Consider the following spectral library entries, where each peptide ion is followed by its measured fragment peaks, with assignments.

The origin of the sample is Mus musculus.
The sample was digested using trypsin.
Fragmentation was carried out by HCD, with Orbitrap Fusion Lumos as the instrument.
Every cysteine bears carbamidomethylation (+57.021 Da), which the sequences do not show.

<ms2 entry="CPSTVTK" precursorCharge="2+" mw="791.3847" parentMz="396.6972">
<Mz>86.0958 102.0002 110.0705 115.0860 116.0157 129.1014 130.0854 133.0421 133.0599 136.0749 139.0856 147.1118 167.0804 171.0753 173.1275 175.1180 185.0911 199.0533 201.1225 213.0680 226.1172 230.0945 230.1485 240.0786 241.0627 248.1591 252.1068 258.0890 267.6349 268.1276 270.1438 276.1494 276.1656 286.1383 316.6827 327.1107 329.2164 345.1209 347.2270 357.2112 367.1961 379.1784 383.1379 383.1653 385.2063 387.6925 389.2024 393.1211 400.1921 410.1475 428.1577 433.6394 446.1679 448.2751 466.2014 468.2446 499.2303 517.2960 527.2262 530.2003 535.3062 545.2900 614.3459 632.3578</Mz>
<ab>204 125 237 86 182 889 426 810 159 93 153 665 134 101 74 146 137 76 103 563 87 160 247 118 241 954 78 134 89 466 208 96 85 312 368 108 81 149 384 167 183 97 83 167 176 207 121 101 235 159 467 77 101 251 323 129 131 97 222 320 999 110 114 647</ab>
<assignment>"" "" "" "" "" "y1-H2O" "y1-NH3" "a1" "" "" "" "y1" "internal-PS-H2O" "" "internal-TV-CO" "" "internal-PS" "" "internal-TV" "" "" "a2" "y2-H2O" "b2-H2O" "" "y2" "" "b2" "" "internal-PST-H2O" "" "" "" "internal-PST" "y6 2+" "b3-H2O" "y3-H2O" "b3" "y3" "" "" "" "" "" "internal-PSTV" "precursor-H2O 2+" "internal-STVT" "" "" "" "b4-H2O" "" "b4" "y4" "" "" "" "y5-H2O" "b5-H2O" "" "y5" "" "y6-H2O" "y6"</assignment>
</ms2>
Confidence: 0.99